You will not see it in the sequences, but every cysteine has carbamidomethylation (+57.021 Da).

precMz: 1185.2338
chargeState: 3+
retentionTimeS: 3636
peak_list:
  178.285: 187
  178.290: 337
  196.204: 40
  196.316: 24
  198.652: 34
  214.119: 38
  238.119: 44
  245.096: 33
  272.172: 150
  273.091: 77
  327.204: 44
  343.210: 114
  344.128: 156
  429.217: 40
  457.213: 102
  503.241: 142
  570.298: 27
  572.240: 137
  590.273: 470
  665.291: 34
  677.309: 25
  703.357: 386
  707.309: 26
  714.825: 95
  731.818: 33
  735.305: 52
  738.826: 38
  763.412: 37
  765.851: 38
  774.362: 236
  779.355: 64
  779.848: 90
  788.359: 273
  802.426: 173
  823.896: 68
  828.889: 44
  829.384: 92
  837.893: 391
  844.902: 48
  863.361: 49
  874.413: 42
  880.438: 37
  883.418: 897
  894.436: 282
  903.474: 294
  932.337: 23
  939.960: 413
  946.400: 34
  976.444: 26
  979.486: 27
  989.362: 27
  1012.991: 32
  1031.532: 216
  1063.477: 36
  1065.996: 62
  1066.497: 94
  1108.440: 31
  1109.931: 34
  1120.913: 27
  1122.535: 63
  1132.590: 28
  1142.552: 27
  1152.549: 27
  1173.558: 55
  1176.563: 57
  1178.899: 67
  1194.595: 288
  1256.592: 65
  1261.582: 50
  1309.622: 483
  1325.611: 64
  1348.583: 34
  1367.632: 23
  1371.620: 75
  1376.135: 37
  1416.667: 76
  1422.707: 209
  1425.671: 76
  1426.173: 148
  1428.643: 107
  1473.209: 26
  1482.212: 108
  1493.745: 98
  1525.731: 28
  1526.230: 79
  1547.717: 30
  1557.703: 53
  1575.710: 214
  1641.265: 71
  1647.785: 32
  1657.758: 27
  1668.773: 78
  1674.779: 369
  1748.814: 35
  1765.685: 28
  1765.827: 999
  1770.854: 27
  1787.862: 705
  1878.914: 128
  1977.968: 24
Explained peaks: {"y2+ +PR": 272.17, "y3+ +A": 343.21, "y4+ +C": 503.24, "y5+ +S": 590.27, "y6+ +I": 703.36, "y7+ +V": 802.43, "y8+ +T": 903.47, "y9+ +Q": 1031.53, "y10+ +Y": 1194.60, "y11+ +D": 1309.62, "y12+ +I": 1422.71, "y13+ +A": 1493.75, "y27++": 1557.70, "b2+ +VN": 214.12, "b3+ +L": 327.20, "b7+": 763.41, "b9+ +TD": 979.49, "b10+ +Y": 1142.55, "b11+ +N": 1256.59, "b12+ +D": 1371.62, "b13+ +G": 1428.64, "b13++": 714.83, "b14+ +F": 1575.71, "b14++": 788.36, "b15+ +V": 1674.78, "b15++": 837.89, "b16+ +L": 1787.86, "b16++": 894.44, "b19++ +P(ox)CA": 1066.50, "b25++": 1426.17, "b27++ +IS": 1526.23, "y15-H2O+": 1748.81, "b12-H2O++": 677.31, "b14-H2O++": 779.36, "b14-NH3++": 779.85, "b15-NH3+": 1657.76, "b15-H2O++": 828.89, "b15-NH3++": 829.38, "b24-H2O++": 1367.63, "a14+": 1547.72}
Peptide candidates:
#1 VNLIGEHTDYNDGFVLP(ox)CAIDYQTVISCAPR: 0.90
Modifications: oxidation on P17; Chemical formula: C155H237N41O51S2; Precursor error: +4.0 ppm; Share of listed intensity explained: 53%; Backbone bonds with an ion: 24 of 30; Organism: Escherichia coli; Precursor neutral mass: 3552.680 Da; Order taken from the database: V1-N2, G5-H7, T8-D9, P17-C18, P30-R31

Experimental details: The biological source of the sample is Escherichia coli. Experimental condition: fraction: peptide SEC fraction 6. Proteolytic enzyme: trypsin. Setup: Orbitrap Fusion Lumos, HCD.